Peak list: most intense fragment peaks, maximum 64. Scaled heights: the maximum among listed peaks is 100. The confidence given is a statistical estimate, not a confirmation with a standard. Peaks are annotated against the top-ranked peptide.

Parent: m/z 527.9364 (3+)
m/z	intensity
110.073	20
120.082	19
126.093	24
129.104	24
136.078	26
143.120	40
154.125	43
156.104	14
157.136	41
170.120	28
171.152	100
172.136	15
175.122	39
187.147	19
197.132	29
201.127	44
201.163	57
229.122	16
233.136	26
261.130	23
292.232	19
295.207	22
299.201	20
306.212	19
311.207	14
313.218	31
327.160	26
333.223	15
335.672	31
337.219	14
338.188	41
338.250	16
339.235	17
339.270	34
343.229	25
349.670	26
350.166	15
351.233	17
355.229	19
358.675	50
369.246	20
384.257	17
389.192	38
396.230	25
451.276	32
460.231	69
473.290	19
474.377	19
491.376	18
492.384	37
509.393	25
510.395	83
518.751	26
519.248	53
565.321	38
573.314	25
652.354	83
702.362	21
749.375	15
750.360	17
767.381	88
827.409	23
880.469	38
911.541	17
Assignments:
ion	m/z
y1 +R	175.122
y2 +Y	338.188
y3 +L	451.276
y4 +N	565.321
y5 +S	652.354
y6 +D	767.381
y7 +L	880.469
b2 +M(ox)I	261.130
b3 +Q	389.192
b4 +A	460.231
b5 +L	573.314
b6 +E	702.362
y6-H2O	749.375
y6-NH3	750.360
b2-CH4SO	197.132
b4-CH4SO	396.230
a2	233.136
Imm-Y	136.078
Match: M(ox)IQALELDSNLYR
Probability correct: 99%
Calculated monoisotopic mass: 1580.7868 Da; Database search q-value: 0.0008; Precursor neutral mass: 1580.787 Da; Order taken from the database: M1-I2

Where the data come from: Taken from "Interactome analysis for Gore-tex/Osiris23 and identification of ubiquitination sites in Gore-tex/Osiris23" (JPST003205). Organism of origin: Drosophila melanogaster. Recorded for this sample: strain: Schneider 2 (S2) cells; material: cultured cells; medium: Sf-900II serum-free medium. Proteolytic enzyme: trypsin.